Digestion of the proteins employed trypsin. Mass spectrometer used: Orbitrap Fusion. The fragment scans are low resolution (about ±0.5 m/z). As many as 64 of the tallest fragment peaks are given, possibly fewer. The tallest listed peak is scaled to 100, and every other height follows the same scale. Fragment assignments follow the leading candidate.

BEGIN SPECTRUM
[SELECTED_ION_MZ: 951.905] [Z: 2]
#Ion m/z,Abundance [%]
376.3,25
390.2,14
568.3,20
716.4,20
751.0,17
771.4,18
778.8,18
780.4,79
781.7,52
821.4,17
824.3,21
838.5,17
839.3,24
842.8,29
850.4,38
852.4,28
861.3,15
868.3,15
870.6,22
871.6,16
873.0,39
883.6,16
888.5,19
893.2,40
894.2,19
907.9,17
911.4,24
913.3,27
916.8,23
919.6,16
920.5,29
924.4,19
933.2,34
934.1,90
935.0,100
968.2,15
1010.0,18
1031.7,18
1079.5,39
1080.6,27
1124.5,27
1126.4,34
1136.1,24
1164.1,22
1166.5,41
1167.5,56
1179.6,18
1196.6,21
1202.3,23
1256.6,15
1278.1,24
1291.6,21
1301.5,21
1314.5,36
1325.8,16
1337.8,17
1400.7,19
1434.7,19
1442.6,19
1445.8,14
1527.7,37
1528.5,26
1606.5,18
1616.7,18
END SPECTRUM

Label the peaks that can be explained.
376.3 is y_3; 780.4 is y_6; 824.3 is b_7; 842.8 is y_13 2+; 1079.5 is y_8; 1080.6 is y_8 isotope; 1166.5 is y_9; 1442.6 is y_11; 1527.7 is b_12

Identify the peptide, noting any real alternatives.
AFELEM[Oxidation]SWIC[Carbamidomethyl]DESNR (prob. 99%)